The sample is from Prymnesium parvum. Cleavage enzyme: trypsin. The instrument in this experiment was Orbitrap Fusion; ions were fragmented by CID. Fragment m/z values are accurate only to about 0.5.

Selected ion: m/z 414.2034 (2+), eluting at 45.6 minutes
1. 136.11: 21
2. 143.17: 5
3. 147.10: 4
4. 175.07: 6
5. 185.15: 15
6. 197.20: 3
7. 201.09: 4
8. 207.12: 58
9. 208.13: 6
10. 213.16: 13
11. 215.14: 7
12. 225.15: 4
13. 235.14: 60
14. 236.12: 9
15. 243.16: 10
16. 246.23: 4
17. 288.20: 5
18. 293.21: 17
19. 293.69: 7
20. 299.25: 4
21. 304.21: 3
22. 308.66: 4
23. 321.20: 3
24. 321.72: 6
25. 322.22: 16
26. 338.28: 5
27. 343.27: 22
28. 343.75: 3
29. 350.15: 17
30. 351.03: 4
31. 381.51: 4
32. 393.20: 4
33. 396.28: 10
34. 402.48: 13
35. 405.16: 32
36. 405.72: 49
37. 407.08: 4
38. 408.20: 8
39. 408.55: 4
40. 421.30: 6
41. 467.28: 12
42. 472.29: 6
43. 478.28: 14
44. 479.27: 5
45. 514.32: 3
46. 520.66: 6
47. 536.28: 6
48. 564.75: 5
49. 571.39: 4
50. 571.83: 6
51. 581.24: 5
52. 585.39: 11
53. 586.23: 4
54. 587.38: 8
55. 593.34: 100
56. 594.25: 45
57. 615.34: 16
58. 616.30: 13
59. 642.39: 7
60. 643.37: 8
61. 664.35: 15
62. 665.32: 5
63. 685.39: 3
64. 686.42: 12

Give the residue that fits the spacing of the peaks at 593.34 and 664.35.
The residue mass of alanine (A) is 71.04, which matches the gap of 71.01.

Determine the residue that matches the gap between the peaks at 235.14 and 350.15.
The gap comes to 115.01. The residue that fits is aspartate (D), residue mass 115.03.

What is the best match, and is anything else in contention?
{"YADGFVR": "probable, 95%"}

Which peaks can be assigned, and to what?
175.07 is y1; 207.12 is a2; 235.14 is b2; 322.22 is a3; 350.15 is b3; 351.03 is b3 13C; 405.16 is prec-H2O^2; 407.08 is b4; 421.30 is y3; 478.28 is y4; 479.27 is y4 13C; 536.28 is b5-H2O; 593.34 is y5; 594.25 is y5 13C; 664.35 is y6; 665.32 is y6 13C

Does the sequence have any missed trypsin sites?
Missed sites: 0.

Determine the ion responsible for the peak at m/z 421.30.
m/z 421.30 is labelled y3, which refers to the last 3 residues (FVR), charge 1+.